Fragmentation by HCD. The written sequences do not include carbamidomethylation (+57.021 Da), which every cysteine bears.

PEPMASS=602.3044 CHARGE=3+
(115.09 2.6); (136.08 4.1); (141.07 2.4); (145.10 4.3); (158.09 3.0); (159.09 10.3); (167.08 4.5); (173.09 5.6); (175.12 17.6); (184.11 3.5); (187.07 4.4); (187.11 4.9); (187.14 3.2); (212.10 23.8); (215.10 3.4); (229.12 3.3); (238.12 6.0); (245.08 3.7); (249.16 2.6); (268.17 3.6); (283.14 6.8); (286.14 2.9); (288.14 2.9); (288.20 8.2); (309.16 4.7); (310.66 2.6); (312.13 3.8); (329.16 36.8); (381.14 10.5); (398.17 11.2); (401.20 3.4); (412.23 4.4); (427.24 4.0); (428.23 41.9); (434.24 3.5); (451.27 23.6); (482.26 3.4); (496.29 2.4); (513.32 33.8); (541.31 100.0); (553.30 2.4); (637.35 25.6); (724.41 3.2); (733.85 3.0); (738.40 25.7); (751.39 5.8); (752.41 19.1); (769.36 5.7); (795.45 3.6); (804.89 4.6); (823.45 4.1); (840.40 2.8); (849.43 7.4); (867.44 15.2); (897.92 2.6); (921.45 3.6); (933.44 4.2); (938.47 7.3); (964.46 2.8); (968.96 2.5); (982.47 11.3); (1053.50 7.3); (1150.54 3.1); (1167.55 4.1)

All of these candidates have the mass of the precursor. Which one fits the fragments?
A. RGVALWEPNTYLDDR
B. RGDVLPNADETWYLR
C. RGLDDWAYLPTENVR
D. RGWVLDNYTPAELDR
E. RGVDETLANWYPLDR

Answer: B
Tally of matched b and y ions: 2 for A, 16 for B, 1 for C, 3 for D and 3 for E.

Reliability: very high
Interpreted peaks:
136.08	Y immonium
158.09	y1-NH3
159.09	W immonium
175.12	y1
184.11	internal PN-CO
187.07	internal AD
187.11	internal DV-CO
212.10	internal PN
215.10	internal DV
245.08	internal DE
283.14	internal PNA
288.14	internal TW
288.20	y2
310.66	y4-NH3++
312.13	b3-NH3
329.16	b3
398.17	internal PNAD
412.23	b8++
428.23	b4
434.24	y3-NH3
451.27	y3
513.32	a5
541.31	b5
637.35	y4
724.41	a7
738.40	y5
752.41	b7
795.45	a8
823.45	b8
849.43	y6-H2O
867.44	y6
921.45	b9-NH3
938.47	b9
964.46	y7-H2O
982.47	y7
1053.50	y8
1167.55	y9